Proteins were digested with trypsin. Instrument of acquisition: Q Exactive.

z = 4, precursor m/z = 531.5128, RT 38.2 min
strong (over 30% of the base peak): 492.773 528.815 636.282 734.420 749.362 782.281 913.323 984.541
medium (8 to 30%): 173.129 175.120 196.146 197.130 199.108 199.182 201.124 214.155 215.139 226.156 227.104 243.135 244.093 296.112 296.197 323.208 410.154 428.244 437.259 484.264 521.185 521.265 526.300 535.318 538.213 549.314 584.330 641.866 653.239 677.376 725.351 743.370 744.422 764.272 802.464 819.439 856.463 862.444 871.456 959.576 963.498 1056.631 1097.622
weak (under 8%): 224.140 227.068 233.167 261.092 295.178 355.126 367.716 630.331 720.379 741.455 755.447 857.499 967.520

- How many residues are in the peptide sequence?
  Peptide length = 17 residues.

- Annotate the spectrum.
  296.112 = y2+; 410.154 = y3+; 538.213 = y4+; 653.239 = y5+; 782.281 = y6+; 913.323 = y7+; 741.455 = b6+; 984.541 = b8+; 492.773 = b8++; 1097.622 = b9+; 549.314 = b9++; 521.185 = y4-NH3+; 764.272 = y6-H2O+; 967.520 = b8-NH3+; 484.264 = b8-NH3++

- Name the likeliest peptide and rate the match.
  LKKLEEDQIIMEDQNC[Methylthio]K
Posterior probability: 99%

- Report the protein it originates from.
  Myosin-9 (Myh9, Q8VDD5), residues 973 to 989.

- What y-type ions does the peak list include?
  y2, y3, y4, y5, y6 and y7.

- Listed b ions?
  b6, b8 and b9.